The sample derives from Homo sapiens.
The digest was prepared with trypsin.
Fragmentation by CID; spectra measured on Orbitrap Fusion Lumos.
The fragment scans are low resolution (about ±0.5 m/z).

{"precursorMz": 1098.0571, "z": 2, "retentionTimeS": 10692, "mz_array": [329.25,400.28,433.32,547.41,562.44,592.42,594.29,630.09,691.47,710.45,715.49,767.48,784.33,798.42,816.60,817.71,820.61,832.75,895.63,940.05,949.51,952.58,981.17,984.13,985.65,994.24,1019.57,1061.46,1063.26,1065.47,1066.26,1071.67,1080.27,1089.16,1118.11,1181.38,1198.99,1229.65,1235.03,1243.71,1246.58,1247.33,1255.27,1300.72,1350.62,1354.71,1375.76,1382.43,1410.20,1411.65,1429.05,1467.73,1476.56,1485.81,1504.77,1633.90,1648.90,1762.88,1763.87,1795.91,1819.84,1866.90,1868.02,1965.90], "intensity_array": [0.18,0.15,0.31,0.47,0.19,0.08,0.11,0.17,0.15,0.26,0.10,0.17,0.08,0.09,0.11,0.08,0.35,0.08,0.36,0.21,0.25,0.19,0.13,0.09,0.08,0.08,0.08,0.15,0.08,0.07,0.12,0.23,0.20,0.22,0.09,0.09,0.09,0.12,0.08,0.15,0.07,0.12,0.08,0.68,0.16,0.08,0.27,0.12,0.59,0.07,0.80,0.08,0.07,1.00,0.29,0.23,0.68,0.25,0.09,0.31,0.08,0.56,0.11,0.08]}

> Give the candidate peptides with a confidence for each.
(tmt)-VAFYGQGFFEEEEGK(tmt)
Estimated probability: 99%

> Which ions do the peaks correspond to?
m/z 1485.81: y11
m/z 1648.90: y12
m/z 1300.72: y9
m/z 1866.90: y14
m/z 547.41: b3
m/z 895.63: b6
m/z 820.61: y5
m/z 1795.91: y13
m/z 433.32: y2
m/z 1504.77: b11
m/z 1375.76: b10
m/z 710.45: b4
m/z 1762.88: b13
m/z 949.51: y6
m/z 1633.90: b12
m/z 1071.67: a8
m/z 1089.16: precursor-H2O 2+
m/z 952.58: b7
m/z 562.44: y3
m/z 329.25: b1
m/z 767.48: b5
m/z 400.28: b2
m/z 1243.71: y8
m/z 691.47: y4
m/z 1229.65: b9-NH3
m/z 1868.02: y14 iso1
m/z 1763.87: b13 iso1
m/z 1819.84: b14
m/z 1467.73: y11-H2O
m/z 1411.65: y10-NH3
m/z 1246.58: b9

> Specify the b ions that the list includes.
b1, b2, b3, b4, b5, b6, b7, b9, b10, b11, b12, b13 and b14.

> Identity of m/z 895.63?
That's b6 at m/z 895.63, in other words the first 6 residues (VAFYGQ), charge 1+.

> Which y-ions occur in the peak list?
y2, y3, y4, y5, y6, y8, y9, y11, y12, y13 and y14.

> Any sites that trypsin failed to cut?
Count: 0.